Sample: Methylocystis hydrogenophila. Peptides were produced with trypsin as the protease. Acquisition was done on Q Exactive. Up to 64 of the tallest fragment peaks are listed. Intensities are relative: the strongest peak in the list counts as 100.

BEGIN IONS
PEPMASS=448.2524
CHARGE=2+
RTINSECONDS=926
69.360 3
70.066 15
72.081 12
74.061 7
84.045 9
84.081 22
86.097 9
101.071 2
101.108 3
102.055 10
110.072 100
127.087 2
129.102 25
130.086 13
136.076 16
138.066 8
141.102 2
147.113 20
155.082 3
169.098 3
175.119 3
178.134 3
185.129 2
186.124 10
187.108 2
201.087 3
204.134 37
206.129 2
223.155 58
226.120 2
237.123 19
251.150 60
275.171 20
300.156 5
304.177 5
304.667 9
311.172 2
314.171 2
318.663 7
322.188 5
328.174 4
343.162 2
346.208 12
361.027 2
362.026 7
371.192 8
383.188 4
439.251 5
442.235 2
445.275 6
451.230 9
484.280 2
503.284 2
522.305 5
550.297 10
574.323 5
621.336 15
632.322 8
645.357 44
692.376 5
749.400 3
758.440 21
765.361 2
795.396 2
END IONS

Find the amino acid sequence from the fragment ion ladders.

The neutral mass of the precursor (m/z 448.2524, 2+) is 894.490 Da.

From a start of water plus a proton (19.018), the y ions read from the C-terminal end:
y1 147.113: +128.095 = K
y2 204.134: +57.021 = G
y3 275.171: +71.037 = A
y4 346.208: +71.037 = A
y5 445.275: +99.067 = V
y6 574.323: +129.048 = E
y7 645.357: +71.034 = A
y8 758.440: +113.083 = L/I
The whole peptide (MH+) lies 137.06 above the last y ion, matching H

b ladder (N-terminus first), start = proton (1.007):
b2 251.150: +250.143 = a gap that could be H + L/I
b3 322.188: +71.038 = A
b4 451.230: +129.042 = E
b5 550.297: +99.067 = V
b6 621.336: +71.039 = A
b7 692.376: +71.040 = A
b8 749.400: +57.024 = G
From the end of the b ladder to the whole peptide (MH+, less water): 128.09 = K

The peptide in the match is HLAEVAAGK, at 894.492 Da by calculation. Telling L from I takes more than these masses.

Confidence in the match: very high, 99%
Fragment ions: 72.081 [V immonium], 84.045 [E-H2O immonium], 84.081 [K-NH3 immonium], 86.097 [L/I immonium], 101.108 [K immonium], 102.055 [E immonium], 110.072 [H immonium], 129.102 [y1-H2O+], 130.086 [y1-NH3+], 147.113 [y1+], 185.129 [int LA], 186.124 [y2-H2O+], 187.108 [y2-NH3+], 201.087 [int AE], 204.134 [y2+], 223.155 [a2+], 226.120 [b4++], 251.150 [b2+], 275.171 [y3+], 300.156 [int AEV], 304.177 [b3-H2O+], 311.172 [b6++], 314.171 [int LAE], 322.188 [b3+], 346.208 [y4+], 371.192 [int AEVA], 439.251 [prec-H2O++], 445.275 [y5+], 451.230 [b4+], 522.305 [a5+], 550.297 [b5+], 574.323 [y6+], 621.336 [b6+], 645.357 [y7+], 692.376 [b7+], 749.400 [b8+], 758.440 [y8+]